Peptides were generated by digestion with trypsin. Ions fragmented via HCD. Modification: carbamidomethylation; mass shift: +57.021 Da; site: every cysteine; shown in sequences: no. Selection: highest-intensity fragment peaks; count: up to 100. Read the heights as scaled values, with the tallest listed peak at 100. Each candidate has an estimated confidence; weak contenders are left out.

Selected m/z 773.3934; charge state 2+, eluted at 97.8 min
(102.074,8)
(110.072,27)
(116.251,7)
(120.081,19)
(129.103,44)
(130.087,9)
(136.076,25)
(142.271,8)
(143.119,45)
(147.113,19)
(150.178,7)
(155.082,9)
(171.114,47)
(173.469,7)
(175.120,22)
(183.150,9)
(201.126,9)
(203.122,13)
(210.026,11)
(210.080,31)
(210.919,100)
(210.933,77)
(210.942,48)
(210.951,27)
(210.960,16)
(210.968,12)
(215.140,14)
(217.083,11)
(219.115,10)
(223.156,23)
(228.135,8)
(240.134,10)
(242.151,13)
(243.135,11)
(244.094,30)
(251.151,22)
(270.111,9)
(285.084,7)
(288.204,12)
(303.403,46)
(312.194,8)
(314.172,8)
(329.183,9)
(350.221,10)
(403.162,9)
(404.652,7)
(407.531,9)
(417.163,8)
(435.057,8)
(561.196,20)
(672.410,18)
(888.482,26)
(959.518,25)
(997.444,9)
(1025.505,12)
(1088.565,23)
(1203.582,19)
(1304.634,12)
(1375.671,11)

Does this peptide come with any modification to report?
The answer is no.

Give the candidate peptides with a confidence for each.
AVATDEASEGVDLLR - 99%

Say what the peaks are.
143.119: a2, 171.114: b2, 175.120: y1, 242.151: b3, 288.204: y2, 417.163: internal ATDE, 672.410: y6, 888.482: y8, 959.518: y9, 1088.565: y10, 1203.582: y11, 1304.634: y12, 1375.671: y13

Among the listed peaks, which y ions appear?
y1, y2, y6, y8, y9, y10, y11, y12 and y13.

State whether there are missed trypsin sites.
Count: 0.

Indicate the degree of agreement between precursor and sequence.
Using the theoretical m/z of 773.3914, one obtains an error of +2.6 ppm.

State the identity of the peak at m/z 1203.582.
The ion y11 gives the peak at m/z 1203.582; it corresponds to the last 11 residues (DEASEGVDLLR), charge 1+.